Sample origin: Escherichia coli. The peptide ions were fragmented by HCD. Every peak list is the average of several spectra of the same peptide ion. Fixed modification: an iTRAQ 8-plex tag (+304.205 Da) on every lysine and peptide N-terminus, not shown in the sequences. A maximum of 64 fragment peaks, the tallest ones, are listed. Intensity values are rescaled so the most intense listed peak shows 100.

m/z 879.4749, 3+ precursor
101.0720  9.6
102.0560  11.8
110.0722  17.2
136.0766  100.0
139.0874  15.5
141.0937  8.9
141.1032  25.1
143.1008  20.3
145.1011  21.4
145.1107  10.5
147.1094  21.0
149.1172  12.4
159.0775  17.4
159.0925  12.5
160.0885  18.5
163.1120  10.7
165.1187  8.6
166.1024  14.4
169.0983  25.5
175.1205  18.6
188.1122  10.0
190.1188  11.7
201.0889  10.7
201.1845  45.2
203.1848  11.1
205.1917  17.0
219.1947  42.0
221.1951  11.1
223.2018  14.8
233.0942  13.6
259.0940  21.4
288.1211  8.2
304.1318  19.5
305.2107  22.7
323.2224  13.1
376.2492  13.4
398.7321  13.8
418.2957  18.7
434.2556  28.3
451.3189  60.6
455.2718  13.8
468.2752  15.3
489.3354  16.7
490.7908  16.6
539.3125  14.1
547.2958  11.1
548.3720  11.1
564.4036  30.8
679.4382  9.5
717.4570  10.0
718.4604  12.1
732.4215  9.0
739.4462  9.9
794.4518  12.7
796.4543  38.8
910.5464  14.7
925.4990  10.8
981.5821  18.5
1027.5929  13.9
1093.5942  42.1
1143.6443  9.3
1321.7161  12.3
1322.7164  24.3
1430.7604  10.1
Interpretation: YASLGLAYSAELPAMDDLK
Probability correct: 0.99
Modifications: only the fixed ones; Theoretical neutral mass: 2635.4029 Da; Share of listed intensity explained: 35%; Source protein: Universal stress protein F (uspF, P37903); Taxon: Escherichia coli; Stretches of unproven order: S3-L4, L6-Y8, S9-E11, P13-A14
Peaks accounted for: immonium E (102.0560); immonium Y (136.0766); int SAE (288.1211); intact tag (305.2107); y1 (451.3189); b1 (468.2752); b2 (539.3125); y7²⁺ (547.2958); y2 (564.4036); y3 (679.4382); b4 (739.4462); y4 (794.4518); b5 (796.4543); y5 (925.4990); y7 (1093.5942); b8 (1143.6443); b11 (1430.7604)